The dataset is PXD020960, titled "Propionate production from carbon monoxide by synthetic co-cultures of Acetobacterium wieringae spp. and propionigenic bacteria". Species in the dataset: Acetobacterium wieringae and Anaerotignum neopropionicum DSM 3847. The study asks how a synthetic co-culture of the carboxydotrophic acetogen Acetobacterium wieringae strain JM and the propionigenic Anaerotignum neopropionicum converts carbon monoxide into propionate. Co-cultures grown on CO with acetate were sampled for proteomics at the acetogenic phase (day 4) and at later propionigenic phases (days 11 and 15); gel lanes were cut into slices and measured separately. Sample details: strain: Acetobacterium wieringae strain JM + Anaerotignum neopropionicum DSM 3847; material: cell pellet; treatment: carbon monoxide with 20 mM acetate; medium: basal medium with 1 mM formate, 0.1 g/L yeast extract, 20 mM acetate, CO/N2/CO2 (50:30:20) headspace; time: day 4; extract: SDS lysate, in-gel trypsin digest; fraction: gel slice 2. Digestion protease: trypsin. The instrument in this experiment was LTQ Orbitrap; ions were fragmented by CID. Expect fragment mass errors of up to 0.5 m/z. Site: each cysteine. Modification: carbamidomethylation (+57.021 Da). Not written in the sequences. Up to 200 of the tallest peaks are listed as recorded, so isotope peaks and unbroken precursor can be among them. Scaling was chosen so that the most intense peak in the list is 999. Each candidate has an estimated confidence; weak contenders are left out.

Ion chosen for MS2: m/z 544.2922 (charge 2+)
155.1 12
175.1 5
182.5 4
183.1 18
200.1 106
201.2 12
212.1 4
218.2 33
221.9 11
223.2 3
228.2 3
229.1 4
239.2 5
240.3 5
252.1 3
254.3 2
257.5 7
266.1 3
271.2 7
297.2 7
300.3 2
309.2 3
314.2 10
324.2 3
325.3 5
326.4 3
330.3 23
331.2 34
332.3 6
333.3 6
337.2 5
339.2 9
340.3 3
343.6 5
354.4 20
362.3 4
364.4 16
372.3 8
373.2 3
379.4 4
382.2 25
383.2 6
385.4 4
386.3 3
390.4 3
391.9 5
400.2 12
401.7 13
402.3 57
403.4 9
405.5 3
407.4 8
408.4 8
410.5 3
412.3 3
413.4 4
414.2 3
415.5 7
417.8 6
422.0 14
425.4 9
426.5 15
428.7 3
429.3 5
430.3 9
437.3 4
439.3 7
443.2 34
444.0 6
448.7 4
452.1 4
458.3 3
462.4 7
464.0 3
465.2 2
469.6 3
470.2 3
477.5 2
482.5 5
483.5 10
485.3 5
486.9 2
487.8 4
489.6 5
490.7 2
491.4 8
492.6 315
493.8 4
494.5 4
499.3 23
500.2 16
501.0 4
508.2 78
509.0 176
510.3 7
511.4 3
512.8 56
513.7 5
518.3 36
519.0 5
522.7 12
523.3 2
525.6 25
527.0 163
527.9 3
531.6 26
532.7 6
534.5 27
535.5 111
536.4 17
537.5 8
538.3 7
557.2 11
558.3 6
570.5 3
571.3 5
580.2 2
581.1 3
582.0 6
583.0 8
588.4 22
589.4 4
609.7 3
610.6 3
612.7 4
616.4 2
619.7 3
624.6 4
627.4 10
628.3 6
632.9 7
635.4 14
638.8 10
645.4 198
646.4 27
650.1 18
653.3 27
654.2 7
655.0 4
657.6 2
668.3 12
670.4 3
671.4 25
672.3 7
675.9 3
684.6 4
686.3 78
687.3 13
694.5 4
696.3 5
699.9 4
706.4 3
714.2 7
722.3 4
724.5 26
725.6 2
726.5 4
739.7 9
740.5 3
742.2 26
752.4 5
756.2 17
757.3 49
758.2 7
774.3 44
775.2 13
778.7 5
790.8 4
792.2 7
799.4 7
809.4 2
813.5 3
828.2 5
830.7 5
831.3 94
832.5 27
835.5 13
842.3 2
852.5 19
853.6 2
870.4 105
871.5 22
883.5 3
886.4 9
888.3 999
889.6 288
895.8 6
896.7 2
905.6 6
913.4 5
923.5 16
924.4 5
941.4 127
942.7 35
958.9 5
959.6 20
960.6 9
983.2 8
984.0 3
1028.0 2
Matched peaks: 218.2 -> y2 +AK, 331.2 -> y3 +L, 402.3 -> y4 +A, 588.4 -> y6 +GE, 645.4 -> y7 +G, 774.3 -> y8 +E, 831.3 -> y9 +G, 888.3 -> y10 +G, 509.0 -> y11^2 +K, 200.1 -> b2 +AK, 443.2 -> b5 +GGE, 686.3 -> b8 +GGE, 870.4 -> b10 +AL, 941.4 -> b11 +A, 535.5 -> precursor-18^2, 403.4 -> y4+i, 589.4 -> y6+i, 646.4 -> y7+i, 687.3 -> b8+i, 775.2 -> y8+i, 832.5 -> y9+i
Suggested sequence: AKGGEGGEALAK (confidence 0.99)
Calculated monoisotopic mass: 1086.5669 Da; Error: +2.7 ppm; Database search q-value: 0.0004